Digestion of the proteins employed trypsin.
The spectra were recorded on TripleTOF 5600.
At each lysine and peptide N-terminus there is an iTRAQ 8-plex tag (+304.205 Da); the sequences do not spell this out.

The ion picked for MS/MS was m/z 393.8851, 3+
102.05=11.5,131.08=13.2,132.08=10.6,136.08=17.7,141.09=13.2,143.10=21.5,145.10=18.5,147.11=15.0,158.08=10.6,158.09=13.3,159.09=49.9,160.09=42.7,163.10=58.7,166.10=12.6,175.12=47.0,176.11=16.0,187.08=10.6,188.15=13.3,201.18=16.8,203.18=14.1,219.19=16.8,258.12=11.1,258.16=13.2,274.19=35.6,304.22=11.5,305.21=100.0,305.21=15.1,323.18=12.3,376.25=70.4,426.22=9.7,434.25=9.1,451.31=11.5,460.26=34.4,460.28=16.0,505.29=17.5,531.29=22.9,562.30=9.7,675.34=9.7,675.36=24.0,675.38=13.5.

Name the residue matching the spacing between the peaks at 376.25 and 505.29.
Difference 129.04, in line with glutamate (E) (residue mass 129.04).

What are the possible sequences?
AEGSAWVR [confident]

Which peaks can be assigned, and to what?
102.05 -> Imm-E | 158.09 -> y1-NH3+ | 159.09 -> Imm-W | 175.12 -> y1+ | 274.19 -> y2+ | 305.21 -> whole tag | 376.25 -> b1+ | 460.26 -> y3+ | 505.29 -> b2+ | 531.29 -> y4+ | 675.36 -> y6+